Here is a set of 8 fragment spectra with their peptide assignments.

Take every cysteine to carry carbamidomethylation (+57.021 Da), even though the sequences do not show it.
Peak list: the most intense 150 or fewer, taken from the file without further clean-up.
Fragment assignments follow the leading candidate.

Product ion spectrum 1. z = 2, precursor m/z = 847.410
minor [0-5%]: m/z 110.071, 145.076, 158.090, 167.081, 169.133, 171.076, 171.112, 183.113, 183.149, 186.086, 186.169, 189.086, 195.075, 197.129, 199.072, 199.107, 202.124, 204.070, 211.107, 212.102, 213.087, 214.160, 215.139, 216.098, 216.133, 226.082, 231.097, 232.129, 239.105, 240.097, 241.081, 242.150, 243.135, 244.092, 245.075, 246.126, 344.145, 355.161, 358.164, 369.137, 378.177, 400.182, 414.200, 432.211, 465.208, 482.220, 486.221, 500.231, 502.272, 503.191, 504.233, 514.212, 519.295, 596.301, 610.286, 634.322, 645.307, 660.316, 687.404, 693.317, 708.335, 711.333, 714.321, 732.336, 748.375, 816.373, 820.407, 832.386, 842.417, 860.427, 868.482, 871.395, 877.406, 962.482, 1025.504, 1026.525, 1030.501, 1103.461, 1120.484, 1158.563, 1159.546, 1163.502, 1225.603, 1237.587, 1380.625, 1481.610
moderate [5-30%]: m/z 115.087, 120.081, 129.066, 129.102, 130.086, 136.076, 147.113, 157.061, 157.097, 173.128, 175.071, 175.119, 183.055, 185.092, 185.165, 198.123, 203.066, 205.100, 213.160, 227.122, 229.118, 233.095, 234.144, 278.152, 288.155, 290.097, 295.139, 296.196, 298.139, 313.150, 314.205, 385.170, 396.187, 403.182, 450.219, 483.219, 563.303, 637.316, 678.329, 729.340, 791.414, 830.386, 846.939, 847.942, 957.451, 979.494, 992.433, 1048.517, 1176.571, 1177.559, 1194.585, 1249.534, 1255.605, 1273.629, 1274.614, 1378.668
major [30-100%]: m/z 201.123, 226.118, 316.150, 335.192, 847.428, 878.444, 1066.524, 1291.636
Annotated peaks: 129.102 -> y1-H2O | 130.086 -> y1-NH3 | 147.113 -> y1 | 157.097 -> SP-CO internal | 167.081 -> SP-H2O internal | 171.076 -> ST-H2O internal | 173.128 -> IS-CO internal | 175.071 -> a2 | 183.113 -> IS-H2O internal | 185.092 -> SP internal | 189.086 -> ST internal | 198.123 -> PQ-CO internal | 201.123 -> IS internal | 202.124 -> IS internal iso1 | 203.066 -> b2 | 204.070 -> b2 iso1 | 216.098 -> QS internal | 216.133 -> y2-H2O | 226.118 -> PQ internal | 227.122 -> PQ internal iso1 | 229.118 -> DI internal | 234.144 -> y2 | 288.155 -> a3 | 295.139 -> SPQ-H2O internal | 298.139 -> b3-H2O | 313.150 -> SPQ internal | 316.150 -> b3 | 335.192 -> y3 | 344.145 -> DLD internal | 385.170 -> b4-H2O | 400.182 -> SPQS internal | 403.182 -> b4 | 414.200 -> PQST internal | 432.211 -> y4-H2O | 450.219 -> y4 | 482.220 -> b5-H2O | 500.231 -> b5 | 563.303 -> y5 | 610.286 -> b6-H2O | 637.316 -> y12-H2O++ | 660.316 -> y6-H2O | 678.329 -> y6 | 791.414 -> y7 | 816.373 -> b8 | 860.427 -> y8-H2O | 878.444 -> y8 | 979.494 -> y9 | 1048.517 -> y10-H2O | 1066.524 -> y10 | 1176.571 -> y11-H2O | 1177.559 -> y11-NH3 | 1194.585 -> y11 | 1273.629 -> y12-H2O | 1274.614 -> y12-NH3 | 1291.636 -> y12 | 1378.668 -> y13
ID: SDISPQSTSLDLDTSK
Confidence: firm
Alternatives: nothing close
Mods: none
Cleavages seen: 14 of 15
Order not fixed by the main ion series: S1-D2

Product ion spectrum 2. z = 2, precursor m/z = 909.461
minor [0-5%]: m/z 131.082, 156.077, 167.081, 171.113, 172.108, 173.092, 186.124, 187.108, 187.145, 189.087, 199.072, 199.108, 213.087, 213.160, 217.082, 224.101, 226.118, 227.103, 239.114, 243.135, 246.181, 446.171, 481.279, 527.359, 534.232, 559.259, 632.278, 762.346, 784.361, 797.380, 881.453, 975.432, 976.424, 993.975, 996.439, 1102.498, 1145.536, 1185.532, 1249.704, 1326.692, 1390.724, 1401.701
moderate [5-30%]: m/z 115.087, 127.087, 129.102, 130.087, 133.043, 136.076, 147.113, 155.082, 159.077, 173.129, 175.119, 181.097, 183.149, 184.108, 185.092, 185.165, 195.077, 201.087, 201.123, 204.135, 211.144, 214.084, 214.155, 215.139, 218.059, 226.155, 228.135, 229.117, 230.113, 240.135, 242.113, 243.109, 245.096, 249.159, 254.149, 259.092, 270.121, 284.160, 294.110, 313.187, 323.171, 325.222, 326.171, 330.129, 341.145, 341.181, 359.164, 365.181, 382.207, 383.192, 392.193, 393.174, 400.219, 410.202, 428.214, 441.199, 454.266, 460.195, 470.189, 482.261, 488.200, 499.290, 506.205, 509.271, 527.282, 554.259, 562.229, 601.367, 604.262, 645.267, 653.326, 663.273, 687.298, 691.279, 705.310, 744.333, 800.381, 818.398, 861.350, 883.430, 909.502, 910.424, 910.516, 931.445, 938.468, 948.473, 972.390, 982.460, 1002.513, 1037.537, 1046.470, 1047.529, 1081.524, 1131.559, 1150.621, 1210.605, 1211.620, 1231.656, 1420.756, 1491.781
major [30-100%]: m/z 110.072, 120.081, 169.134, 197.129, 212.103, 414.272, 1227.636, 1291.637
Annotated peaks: 129.102 -> y1-H2O | 130.087 -> y1-NH3 | 131.082 -> a2 | 136.076 -> immonium Y | 147.113 -> y1 | 159.077 -> b2 | 186.124 -> y2-H2O | 187.108 -> y2-NH3 | 204.135 -> y2 | 212.103 -> b3-H2O | 230.113 -> b3 | 341.145 -> b4-H2O | 414.272 -> y4 | 470.189 -> b5-H2O | 488.200 -> b5 | 509.271 -> y9-H2O++ | 527.359 -> y5 | 1231.656 -> y11
ID: SAAEEVPVEDYTIPLGK
Confidence: good
Alternatives: nothing close
Mods: none
Cleavages seen: 8 of 16
Order not fixed by the main ion series: S1-A2, P7-T12, P14-L15

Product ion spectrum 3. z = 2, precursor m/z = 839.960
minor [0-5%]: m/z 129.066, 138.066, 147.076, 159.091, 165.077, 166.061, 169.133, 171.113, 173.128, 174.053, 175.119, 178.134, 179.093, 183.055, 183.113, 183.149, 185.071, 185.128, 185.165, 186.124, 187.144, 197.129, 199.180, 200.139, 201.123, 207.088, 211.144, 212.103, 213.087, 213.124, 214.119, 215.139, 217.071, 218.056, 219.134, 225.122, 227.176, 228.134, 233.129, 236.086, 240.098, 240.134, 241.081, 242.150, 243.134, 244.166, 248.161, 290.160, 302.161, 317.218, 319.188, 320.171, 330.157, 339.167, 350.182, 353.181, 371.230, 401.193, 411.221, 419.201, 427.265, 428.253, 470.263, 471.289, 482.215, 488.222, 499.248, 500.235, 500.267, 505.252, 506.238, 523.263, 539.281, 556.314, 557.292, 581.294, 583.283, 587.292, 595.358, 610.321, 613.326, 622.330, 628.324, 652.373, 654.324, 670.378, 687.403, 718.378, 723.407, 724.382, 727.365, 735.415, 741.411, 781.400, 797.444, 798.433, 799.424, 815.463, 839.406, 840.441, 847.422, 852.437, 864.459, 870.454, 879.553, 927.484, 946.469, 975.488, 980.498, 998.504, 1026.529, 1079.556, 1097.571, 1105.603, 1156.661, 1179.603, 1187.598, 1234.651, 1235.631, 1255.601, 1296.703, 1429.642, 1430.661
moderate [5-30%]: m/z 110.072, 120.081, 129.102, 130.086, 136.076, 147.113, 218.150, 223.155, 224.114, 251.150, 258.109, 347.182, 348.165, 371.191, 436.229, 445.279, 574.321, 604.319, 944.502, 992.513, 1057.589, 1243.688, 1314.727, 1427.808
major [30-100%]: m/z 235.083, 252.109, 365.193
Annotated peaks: 110.072 -> immonium H | 129.102 -> y1-H2O | 130.086 -> y1-NH3 | 147.113 -> y1 | 171.113 -> VA internal | 185.128 -> IA internal | 200.139 -> y2-H2O | 201.123 -> y2-NH3 | 215.139 -> IE-CO internal | 218.150 -> y2 | 223.155 -> HI-CO internal | 224.114 -> a2 | 225.122 -> IE-H2O internal | 228.134 -> QV internal | 235.083 -> b2-NH3 | 236.086 -> b2-NH3 iso1 | 240.098 -> EQ-H2O internal | 242.150 -> QL internal | 243.134 -> IE internal | 251.150 -> HI internal | 252.109 -> b2 | 258.109 -> EQ internal | 317.218 -> y3 | 347.182 -> b3-H2O | 348.165 -> b3-NH3 | 353.181 -> IEQ-H2O internal | 365.193 -> b3 | 371.191 -> IEQ internal | 371.230 -> IASV internal | 419.201 -> b4-NH3 | 427.265 -> y4-H2O | 428.253 -> y4-NH3 | 436.229 -> b4 | 445.279 -> y4 | 470.263 -> VIEQ internal | 499.248 -> QLEQ internal | 500.235 -> EQLE internal | 505.252 -> b5-H2O | 506.238 -> b5-NH3 | 523.263 -> b5 | 556.314 -> y5-H2O | 557.292 -> y5-NH3 | 574.321 -> y5 | 604.319 -> b6-H2O | 622.330 -> b6 | 670.378 -> y6-NH3 | 687.403 -> y6 | 735.415 -> b7 | 797.444 -> y7-H2O | 798.433 -> y7-NH3 | 815.463 -> y7 | 864.459 -> b8 | 927.484 -> y8-NH3 | 944.502 -> y8 | 975.488 -> b9-NH3 | 992.513 -> b9 | 1057.589 -> y9 | 1105.603 -> b10 | 1156.661 -> y10 | 1234.651 -> b11 | 1243.688 -> y11 | 1314.727 -> y12 | 1427.808 -> y13
ID: NHIASVIEQLEQVAK
Confidence: firm
Alternatives: nothing close
Mods: none
Cleavages seen: 13 of 14
Order not fixed by the main ion series: N1-H2

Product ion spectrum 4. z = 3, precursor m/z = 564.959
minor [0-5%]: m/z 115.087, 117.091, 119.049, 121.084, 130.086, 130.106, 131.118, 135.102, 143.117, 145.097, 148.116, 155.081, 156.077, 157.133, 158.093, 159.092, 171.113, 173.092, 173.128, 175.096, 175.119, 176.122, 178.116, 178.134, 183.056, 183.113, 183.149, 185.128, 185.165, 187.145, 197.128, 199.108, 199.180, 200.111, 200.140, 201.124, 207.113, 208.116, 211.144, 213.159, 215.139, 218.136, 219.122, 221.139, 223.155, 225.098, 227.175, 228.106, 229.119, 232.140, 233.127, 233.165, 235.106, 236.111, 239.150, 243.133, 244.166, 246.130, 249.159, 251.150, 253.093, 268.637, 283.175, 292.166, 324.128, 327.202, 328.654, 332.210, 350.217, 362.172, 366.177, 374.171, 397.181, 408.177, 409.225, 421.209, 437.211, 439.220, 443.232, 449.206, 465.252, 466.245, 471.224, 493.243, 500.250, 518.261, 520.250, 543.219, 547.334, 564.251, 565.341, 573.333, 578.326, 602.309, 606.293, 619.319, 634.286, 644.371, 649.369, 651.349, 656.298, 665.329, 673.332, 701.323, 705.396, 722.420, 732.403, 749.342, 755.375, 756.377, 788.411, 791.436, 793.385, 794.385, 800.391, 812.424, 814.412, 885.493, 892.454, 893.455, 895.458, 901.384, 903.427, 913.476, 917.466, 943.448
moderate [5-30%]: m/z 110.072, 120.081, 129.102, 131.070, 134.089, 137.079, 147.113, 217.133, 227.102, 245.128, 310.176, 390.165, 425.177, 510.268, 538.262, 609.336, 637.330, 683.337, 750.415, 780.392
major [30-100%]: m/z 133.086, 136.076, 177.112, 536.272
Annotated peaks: 110.072 -> immonium H | 120.081 -> immonium F | 121.084 -> immonium F iso1 | 129.102 -> y1-H2O | 130.086 -> y1-NH3 | 130.106 -> y1-H2O iso1 | 136.076 -> immonium Y | 137.079 -> immonium Y iso1 | 145.097 -> a2 | 147.113 -> y1 | 148.116 -> y1 iso1 | 155.081 -> b2-H2O | 173.092 -> b2 | 185.165 -> LV-CO internal | 199.108 -> PE-CO internal | 200.111 -> PE-CO internal iso1 | 213.159 -> LV internal | 217.133 -> PF-CO internal | 218.136 -> PF-CO internal iso1 | 223.155 -> HL-CO internal | 225.098 -> DH-CO internal | 227.102 -> PE internal | 228.106 -> PE internal iso1 | 245.128 -> PF internal | 246.130 -> PF internal iso1 | 251.150 -> HL internal | 253.093 -> DH internal | 268.637 -> y4++ | 292.166 -> y2-H2O | 310.176 -> y2 | 324.128 -> ADH internal | 350.217 -> HLV internal | 366.177 -> DHL internal | 374.171 -> FPE internal | 390.165 -> PEY internal | 397.181 -> a4 | 421.209 -> y3-H2O | 425.177 -> b4 | 437.211 -> ADHL internal | 439.220 -> y3 | 471.224 -> PFPE internal | 510.268 -> a5 | 518.261 -> y4-H2O | 520.250 -> b5-H2O | 536.272 -> y4 | 538.262 -> b5 | 609.336 -> a6 | 619.319 -> b6-H2O | 634.286 -> PFPEY internal | 637.330 -> b6 | 665.329 -> y5-H2O | 683.337 -> y5 | 722.420 -> a7 | 732.403 -> b7-H2O | 750.415 -> b7 | 780.392 -> y6 | 895.458 -> b8-H2O | 913.476 -> b8 | 943.448 -> y7
ID: TADHLVLYPFPEYK
Confidence: firm
Alternatives: nothing close
Mods: none
Cleavages seen: 11 of 13
Order not fixed by the main ion series: T1-A2, D3-H4

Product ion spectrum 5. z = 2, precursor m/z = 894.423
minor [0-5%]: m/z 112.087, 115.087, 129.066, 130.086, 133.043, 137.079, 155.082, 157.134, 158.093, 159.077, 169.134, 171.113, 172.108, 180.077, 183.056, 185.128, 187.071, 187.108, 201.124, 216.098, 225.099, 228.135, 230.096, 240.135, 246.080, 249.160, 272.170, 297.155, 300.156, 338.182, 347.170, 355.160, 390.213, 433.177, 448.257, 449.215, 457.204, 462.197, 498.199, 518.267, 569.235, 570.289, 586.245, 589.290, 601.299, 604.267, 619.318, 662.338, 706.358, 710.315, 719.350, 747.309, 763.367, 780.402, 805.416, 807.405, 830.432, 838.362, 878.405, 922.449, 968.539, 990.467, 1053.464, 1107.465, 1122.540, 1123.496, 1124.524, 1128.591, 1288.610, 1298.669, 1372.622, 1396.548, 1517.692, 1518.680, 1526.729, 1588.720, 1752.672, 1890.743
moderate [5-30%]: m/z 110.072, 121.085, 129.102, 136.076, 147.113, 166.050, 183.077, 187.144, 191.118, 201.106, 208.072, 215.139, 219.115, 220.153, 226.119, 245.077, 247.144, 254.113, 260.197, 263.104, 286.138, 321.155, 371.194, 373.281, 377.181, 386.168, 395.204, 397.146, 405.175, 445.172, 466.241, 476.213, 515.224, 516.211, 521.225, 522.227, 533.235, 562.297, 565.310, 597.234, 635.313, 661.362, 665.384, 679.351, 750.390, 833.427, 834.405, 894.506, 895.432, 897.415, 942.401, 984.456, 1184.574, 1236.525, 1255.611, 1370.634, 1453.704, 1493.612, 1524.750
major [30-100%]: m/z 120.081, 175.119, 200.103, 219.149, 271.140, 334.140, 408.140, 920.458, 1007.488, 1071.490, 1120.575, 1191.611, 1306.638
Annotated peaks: 112.087 -> immonium R-NH3 | 120.081 -> immonium F | 121.085 -> immonium F iso1 | 129.066 -> AG internal | 136.076 -> immonium Y | 137.079 -> immonium Y iso1 | 157.134 -> AL-CO internal | 158.093 -> y1-NH3 | 159.077 -> DA-CO internal | 171.113 -> VA internal | 172.108 -> a2 | 175.119 -> y1 | 183.077 -> b2-NH3 | 185.128 -> AL internal | 187.071 -> DA internal | 191.118 -> AF-CO internal | 200.103 -> b2 | 201.106 -> b2 iso1 | 201.124 -> LS internal | 219.115 -> AF internal | 228.135 -> VAG internal | 254.113 -> b3-NH3 | 263.104 -> FD internal | 271.140 -> b3 | 300.156 -> DAL internal | 321.155 -> y2-NH3 | 334.140 -> AFD internal | 338.182 -> y2 | 347.170 -> QAF internal | 395.204 -> y3 | 405.175 -> AFDA internal | 449.215 -> y8++ | 462.197 -> QAFD internal | 466.241 -> y4 | 515.224 -> b5-H2O | 516.211 -> b5-NH3 | 533.235 -> b5 | 565.310 -> y5 | 604.267 -> b6 | 679.351 -> y6 | 750.390 -> y7 | 833.427 -> y8-CH4SO | 920.458 -> y9-CH4SO | 984.456 -> y9 | 1007.488 -> y10-CH4SO | 1071.490 -> y10 | 1120.575 -> y11-CH4SO | 1184.574 -> y11 | 1191.611 -> y12-CH4SO | 1255.611 -> y12 | 1306.638 -> y13-CH4SO | 1370.634 -> y13 | 1453.704 -> y14-CH4SO | 1517.692 -> y14 | 1524.750 -> y15-CH4SO
ID: AQAFDALSSM[+15.9949]ANVAGYR
Confidence: firm
Alternatives: nothing close
Mods: oxidation on M10
Cleavages seen: 15 of 16
Order not fixed by the main ion series: A1-Q2

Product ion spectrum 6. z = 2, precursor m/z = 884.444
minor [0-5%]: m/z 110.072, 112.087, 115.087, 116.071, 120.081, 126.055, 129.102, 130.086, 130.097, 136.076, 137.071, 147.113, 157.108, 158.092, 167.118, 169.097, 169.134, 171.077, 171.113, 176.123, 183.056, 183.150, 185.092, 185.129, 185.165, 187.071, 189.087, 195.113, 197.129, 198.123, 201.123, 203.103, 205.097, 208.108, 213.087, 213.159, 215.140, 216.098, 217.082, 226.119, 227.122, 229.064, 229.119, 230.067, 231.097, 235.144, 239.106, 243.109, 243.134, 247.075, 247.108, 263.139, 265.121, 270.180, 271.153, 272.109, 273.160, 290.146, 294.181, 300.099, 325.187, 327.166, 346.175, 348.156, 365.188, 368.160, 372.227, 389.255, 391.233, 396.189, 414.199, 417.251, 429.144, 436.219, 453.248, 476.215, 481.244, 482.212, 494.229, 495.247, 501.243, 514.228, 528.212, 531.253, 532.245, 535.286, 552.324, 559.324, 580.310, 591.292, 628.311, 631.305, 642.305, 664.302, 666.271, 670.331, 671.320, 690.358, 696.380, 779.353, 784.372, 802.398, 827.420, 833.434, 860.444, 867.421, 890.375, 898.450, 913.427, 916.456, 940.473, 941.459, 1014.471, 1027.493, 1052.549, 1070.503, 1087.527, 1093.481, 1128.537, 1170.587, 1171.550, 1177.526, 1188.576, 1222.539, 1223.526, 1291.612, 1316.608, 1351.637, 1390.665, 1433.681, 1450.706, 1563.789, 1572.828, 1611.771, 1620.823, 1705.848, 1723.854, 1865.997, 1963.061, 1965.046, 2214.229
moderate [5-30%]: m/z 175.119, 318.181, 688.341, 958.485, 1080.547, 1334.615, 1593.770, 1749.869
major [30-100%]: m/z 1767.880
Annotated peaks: 112.087 -> immonium R-NH3 | 120.081 -> immonium F | 136.076 -> immonium Y | 157.108 -> y1-H2O | 158.092 -> y1-NH3 | 167.118 -> PP-CO internal | 171.113 -> GL internal | 175.119 -> y1 | 176.123 -> y1 iso1 | 185.165 -> LV-CO internal | 187.071 -> EG internal | 195.113 -> PP internal | 203.103 -> TE-CO internal | 205.097 -> b2 | 213.087 -> TE-H2O internal | 213.159 -> LV internal | 231.097 -> TE internal | 235.144 -> VY-CO internal | 263.139 -> VY internal | 270.180 -> GLV internal | 271.153 -> GGR internal | 290.146 -> y2 | 318.181 -> b3 | 389.255 -> a4 | 417.251 -> b4 | 514.228 -> PPGFD internal | 580.310 -> b5 | 591.292 -> y5 | 670.331 -> y6-H2O | 671.320 -> y6-NH3 | 688.341 -> y6 | 802.398 -> y15-NH3++ | 827.420 -> y7-NH3 | 867.421 -> b8 | 940.473 -> y9-H2O | 941.459 -> y9-NH3 | 958.485 -> y9 | 1052.549 -> a10 | 1070.503 -> y10-NH3 | 1080.547 -> b10 | 1087.527 -> y10 | 1171.550 -> y11-NH3 | 1188.576 -> y11 | 1334.615 -> y12-NH3 | 1351.637 -> y12 | 1433.681 -> y13-NH3 | 1450.706 -> y13 | 1563.789 -> y14 | 1593.770 -> b15 | 1620.823 -> y15 | 1767.880 -> precursor
ID: FGLVYTEGGRPPGFDR
Confidence: firm
Alternatives: nothing close
Mods: none
Cleavages seen: 12 of 15
Order not fixed by the main ion series: G9-R10, P12-F14

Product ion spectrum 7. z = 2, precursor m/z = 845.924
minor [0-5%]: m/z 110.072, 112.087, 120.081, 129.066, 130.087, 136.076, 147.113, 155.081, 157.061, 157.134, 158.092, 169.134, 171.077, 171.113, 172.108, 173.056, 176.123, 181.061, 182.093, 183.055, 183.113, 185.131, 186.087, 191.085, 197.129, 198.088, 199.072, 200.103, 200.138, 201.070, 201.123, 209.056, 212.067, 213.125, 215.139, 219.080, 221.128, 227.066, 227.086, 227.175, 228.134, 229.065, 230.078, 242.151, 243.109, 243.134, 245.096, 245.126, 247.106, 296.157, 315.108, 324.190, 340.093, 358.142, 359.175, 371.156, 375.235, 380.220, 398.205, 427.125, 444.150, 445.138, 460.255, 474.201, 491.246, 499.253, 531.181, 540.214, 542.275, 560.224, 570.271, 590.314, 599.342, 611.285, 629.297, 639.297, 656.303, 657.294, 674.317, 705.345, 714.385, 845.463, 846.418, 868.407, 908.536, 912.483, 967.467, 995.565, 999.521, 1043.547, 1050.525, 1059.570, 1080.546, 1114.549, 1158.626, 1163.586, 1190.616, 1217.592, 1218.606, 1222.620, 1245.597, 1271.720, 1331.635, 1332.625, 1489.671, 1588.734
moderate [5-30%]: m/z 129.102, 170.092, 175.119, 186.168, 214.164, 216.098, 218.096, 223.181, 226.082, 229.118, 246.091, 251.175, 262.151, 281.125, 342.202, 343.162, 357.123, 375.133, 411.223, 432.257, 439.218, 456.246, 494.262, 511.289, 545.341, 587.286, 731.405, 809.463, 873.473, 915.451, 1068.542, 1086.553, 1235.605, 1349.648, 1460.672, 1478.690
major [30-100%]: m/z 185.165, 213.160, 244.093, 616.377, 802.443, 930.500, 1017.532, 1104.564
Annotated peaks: 112.087 -> immonium R-NH3 | 129.066 -> GA internal | 158.092 -> y1-NH3 | 171.113 -> LG internal | 175.119 -> y1 | 176.123 -> y1 iso1 | 183.113 -> LS-H2O internal | 185.165 -> a2 | 186.168 -> a2 iso1 | 191.085 -> MS-CO internal | 198.088 -> SGA-H2O internal | 200.103 -> GAA internal | 201.070 -> MS-H2O internal | 201.123 -> LS internal | 213.160 -> b2 | 214.164 -> b2 iso1 | 216.098 -> SGA internal | 218.096 -> NM-CO internal | 219.080 -> MS internal | 226.082 -> EN-H2O internal | 227.086 -> EN-H2O internal iso1 | 229.118 -> VE internal | 242.151 -> ALG internal | 244.093 -> EN internal | 245.096 -> EN internal iso1 | 245.126 -> y2-NH3 | 246.091 -> NM internal | 262.151 -> y2 | 324.190 -> b3-H2O | 342.202 -> b3 | 343.162 -> VEN internal | 357.123 -> ENM-H2O internal | 375.133 -> ENM internal | 375.235 -> y3 | 432.257 -> y4 | 439.218 -> b4-NH3 | 456.246 -> b4 | 474.201 -> VENM internal | 545.341 -> y5 | 587.286 -> b5 | 616.377 -> y6 | 656.303 -> b6-H2O | 657.294 -> b6-NH3 | 674.317 -> b6 | 714.385 -> y7-NH3 | 731.405 -> y7 | 802.443 -> y8 | 873.473 -> y9 | 912.483 -> y10-H2O | 930.500 -> y10 | 999.521 -> y11-H2O | 1017.532 -> y11 | 1086.553 -> y12-H2O | 1104.564 -> y12 | 1217.592 -> y13-H2O | 1235.605 -> y13 | 1331.635 -> y14-H2O | 1332.625 -> y14-NH3 | 1349.648 -> y14 | 1460.672 -> y15-H2O | 1478.690 -> y15
ID: LVENMSSGAADALGLSR
Confidence: firm
Alternatives: nothing close
Mods: none
Cleavages seen: 15 of 16
Order not fixed by the main ion series: L1-V2

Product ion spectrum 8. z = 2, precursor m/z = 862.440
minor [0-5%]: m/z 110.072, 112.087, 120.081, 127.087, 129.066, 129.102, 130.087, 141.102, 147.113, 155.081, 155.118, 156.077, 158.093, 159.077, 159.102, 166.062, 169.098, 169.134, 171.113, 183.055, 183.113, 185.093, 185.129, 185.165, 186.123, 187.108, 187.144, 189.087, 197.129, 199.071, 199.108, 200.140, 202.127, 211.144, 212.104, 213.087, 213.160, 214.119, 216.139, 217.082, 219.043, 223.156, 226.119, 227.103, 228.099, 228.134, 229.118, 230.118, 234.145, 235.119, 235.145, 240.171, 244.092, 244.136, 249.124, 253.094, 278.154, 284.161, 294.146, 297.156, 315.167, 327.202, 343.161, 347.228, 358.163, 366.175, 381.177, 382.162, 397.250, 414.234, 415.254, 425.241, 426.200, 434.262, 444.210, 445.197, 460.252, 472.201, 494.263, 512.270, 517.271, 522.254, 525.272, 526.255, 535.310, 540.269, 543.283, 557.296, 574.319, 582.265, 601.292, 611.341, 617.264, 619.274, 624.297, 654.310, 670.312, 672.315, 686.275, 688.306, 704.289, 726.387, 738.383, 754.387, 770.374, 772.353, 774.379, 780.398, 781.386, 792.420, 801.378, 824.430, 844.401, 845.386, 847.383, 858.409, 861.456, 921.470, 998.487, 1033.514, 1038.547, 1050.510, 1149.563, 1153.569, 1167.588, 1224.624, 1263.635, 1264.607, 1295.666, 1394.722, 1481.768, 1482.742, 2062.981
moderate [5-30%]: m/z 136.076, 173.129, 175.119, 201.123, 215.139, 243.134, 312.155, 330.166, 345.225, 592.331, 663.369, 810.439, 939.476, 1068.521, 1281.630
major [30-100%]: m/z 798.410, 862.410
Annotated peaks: 120.081 -> immonium F | 129.102 -> y1-H2O | 130.087 -> y1-NH3 | 147.113 -> y1 | 215.139 -> a2 | 234.145 -> y2 | 243.134 -> b2 | 244.136 -> b2 iso1 | 297.156 -> SIN-H2O internal | 312.155 -> b3-H2O | 315.167 -> SIN internal | 327.202 -> INV internal | 330.166 -> b3 | 343.161 -> NVE internal | 347.228 -> y3 | 358.163 -> VEE internal | 414.234 -> SINV internal | 425.241 -> b4-H2O | 434.262 -> y4 | 444.210 -> ESIN internal | 472.201 -> NVEE internal | 526.255 -> y10-NH3++ | 535.310 -> y5 | 540.269 -> b5-NH3 | 557.296 -> b5 | 574.319 -> y6-H2O | 592.331 -> y6 | 663.369 -> y7 | 792.420 -> y8-H2O | 810.439 -> y8 | 921.470 -> y9-H2O | 939.476 -> y9 | 1050.510 -> y10-H2O | 1068.521 -> y10 | 1167.588 -> y11 | 1263.635 -> y12-H2O | 1264.607 -> y12-NH3 | 1281.630 -> y12 | 1394.722 -> y13
ID: IESINVEEFAGTSLSK
Confidence: firm
Alternatives: nothing close
Mods: none
Cleavages seen: 14 of 15
Order not fixed by the main ion series: I1-E2

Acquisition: The study covers Spodoptera frugiperda and Trichoplusia ni. The digest was prepared with trypsin. The peak lists were processed by MaxQuant, which moves fragments of known charge to their 1+ m/z.